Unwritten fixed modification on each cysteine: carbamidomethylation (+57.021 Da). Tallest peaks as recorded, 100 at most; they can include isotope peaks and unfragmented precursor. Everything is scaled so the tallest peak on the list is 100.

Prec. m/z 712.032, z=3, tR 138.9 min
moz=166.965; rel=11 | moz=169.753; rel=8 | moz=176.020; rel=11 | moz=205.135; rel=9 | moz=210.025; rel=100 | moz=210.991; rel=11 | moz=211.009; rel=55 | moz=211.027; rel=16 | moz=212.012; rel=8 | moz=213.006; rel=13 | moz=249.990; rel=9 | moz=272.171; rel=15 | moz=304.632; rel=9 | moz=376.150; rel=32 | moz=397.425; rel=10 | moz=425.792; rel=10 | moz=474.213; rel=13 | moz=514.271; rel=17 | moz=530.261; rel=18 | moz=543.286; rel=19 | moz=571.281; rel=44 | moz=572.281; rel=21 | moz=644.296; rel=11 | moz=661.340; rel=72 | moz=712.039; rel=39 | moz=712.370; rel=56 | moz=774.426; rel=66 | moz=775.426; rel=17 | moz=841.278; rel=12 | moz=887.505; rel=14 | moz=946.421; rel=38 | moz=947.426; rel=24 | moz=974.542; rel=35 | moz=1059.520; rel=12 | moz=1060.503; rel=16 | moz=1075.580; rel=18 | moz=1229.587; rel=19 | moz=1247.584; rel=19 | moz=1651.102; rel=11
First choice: RMPWPYDLTSLIFNQPR
Estimated probability: 0.99
Alternatives: none
Chemical formula: C99H148N26O25S
Calculated mass: 2133.0830 Da
Intensity explained: 63%
Bond coverage: 9 of 16
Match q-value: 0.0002
Stretches of unproven order: R1-W4, P5-D7, N14-Q15, P16-R17
Interpreted peaks:
y2	272.171
int. PYD	376.150
y4	514.271
b8^2	530.261
a4	543.286
b4	571.281
b4 M+1	572.281
y5	661.340
p^3	712.039
p^3 M+1	712.370
y6	774.426
y6 M+1	775.426
y7	887.505
b7	946.421
b7 M+1	947.426
y8	974.542
b8	1059.520
y9	1075.580
b10-H2O	1229.587
b10	1247.584

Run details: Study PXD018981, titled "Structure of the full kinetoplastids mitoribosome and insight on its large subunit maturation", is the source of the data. The study's record names Leishmania tarentolae and Trypanosoma cruzi cruzi. The proteins underwent trypsin digestion. For these measurements the instrument was Q Exactive.